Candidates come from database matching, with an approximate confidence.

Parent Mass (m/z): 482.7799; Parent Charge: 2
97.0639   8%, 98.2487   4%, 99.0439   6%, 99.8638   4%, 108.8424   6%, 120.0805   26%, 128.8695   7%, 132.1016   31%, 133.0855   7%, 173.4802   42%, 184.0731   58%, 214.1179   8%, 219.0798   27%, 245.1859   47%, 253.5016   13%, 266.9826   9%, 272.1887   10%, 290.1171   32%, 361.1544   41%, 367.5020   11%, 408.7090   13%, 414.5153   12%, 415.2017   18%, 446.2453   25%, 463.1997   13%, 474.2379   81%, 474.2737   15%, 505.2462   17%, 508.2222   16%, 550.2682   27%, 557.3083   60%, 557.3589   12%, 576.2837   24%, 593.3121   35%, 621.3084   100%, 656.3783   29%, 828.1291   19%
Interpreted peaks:
621.3084: b6
474.2379: b5
557.3083: b6-CH4SO
245.1859: y2
361.1544: b4
593.3121: a6
290.1171: b3
132.1016: y1
656.3783: b7-CH4SO
219.0798: b2
120.0805: imm(F)
446.2453: a5
214.1179: internal AAA
Call: M(+15.99)AAALFVLL (prob. 0.99)
Modified residues: oxidation on M1
Elemental formula: C46H77N9O11S
Calculated monoisotopic mass: 963.5463 Da
Mass error: -1.1 ppm
Matched intensity: 59%
Taxon: Homo sapiens
Measured neutral mass: 963.545 Da
Order not fixed by the main ion series: M1-A2

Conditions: The sample was obtained from Homo sapiens. Conditions of this sample: run type: fraction series; strain: SK-N-MC expressing HLA-A*02:01; material: cells; health: Ewing sarcoma; treatment: untreated; extract: HLA class I peptides (bb7.2 immunoprecipitation); fraction: 8. There was no protease digestion in this experiment. Analysis was carried out on Orbitrap Fusion.